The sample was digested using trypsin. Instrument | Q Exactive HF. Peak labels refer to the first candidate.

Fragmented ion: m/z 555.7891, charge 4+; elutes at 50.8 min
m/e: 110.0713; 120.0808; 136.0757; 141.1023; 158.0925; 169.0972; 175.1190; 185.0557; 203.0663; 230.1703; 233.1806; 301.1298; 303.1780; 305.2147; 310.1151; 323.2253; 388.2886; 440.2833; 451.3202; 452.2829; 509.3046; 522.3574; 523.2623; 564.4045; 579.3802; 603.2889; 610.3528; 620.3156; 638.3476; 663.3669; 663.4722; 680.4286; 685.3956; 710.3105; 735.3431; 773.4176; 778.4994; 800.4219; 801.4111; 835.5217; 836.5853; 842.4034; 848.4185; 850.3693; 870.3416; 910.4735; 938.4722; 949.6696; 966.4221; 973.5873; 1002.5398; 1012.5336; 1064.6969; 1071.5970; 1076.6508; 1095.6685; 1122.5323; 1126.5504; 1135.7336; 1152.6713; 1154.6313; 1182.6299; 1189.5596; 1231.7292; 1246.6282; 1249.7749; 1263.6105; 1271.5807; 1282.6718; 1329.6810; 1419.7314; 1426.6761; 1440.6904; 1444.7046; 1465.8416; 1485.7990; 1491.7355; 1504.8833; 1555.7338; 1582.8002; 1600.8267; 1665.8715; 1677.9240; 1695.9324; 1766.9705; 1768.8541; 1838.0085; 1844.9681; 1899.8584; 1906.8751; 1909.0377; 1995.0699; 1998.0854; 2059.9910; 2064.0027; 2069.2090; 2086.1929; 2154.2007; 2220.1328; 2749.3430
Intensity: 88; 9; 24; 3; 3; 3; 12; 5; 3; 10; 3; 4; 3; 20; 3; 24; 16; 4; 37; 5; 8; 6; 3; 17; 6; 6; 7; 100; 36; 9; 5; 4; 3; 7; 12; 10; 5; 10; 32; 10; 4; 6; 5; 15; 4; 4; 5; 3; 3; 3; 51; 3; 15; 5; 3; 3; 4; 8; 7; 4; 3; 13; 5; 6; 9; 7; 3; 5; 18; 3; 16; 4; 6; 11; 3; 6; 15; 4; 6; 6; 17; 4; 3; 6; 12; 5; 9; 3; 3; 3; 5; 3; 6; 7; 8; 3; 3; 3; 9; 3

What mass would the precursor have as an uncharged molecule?
2219.127 Da; that is (m/z − 1.00728) times 4.

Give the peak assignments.
y1 at 175.1190; y4 at 523.2623; y5 at 620.3156; y6 at 735.3431; y7 at 850.3693; y8 at 1282.6718; y9 at 1419.7314; y10 at 1582.8002; y12 at 1768.8541; b1 at 452.2829; b2 at 509.3046; b3 at 638.3476; b4 at 801.4111; b5 at 938.4722; b7 at 1485.7990; b8 at 1600.8267; y1-NH3 at 158.0925; y5-NH3 at 603.2889; a3 at 610.3528; a4 at 773.4176; a5 at 910.4735; precursor at 2220.1328; int YH at 301.1298; int K(tmtpro)DD at 663.3669; int HK(tmtpro)D at 685.3956; int HK(tmtpro)DD at 800.4219; imm(H) at 110.0713; imm(F) at 120.0808; imm(Y) at 136.0757; tag ion at 305.2147

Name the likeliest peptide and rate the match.
- (tmtpro)-FGEYHK(tmtpro)DDPNSFR, near certain, 99%

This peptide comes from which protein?
Protein transport protein SEC23 (Sec23a, F7F6X6), residues 557 to 569.

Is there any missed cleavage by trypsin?
The number of missed sites is 1: after K6.

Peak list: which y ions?
y1, y4, y5, y6, y7, y8, y9, y10 and y12.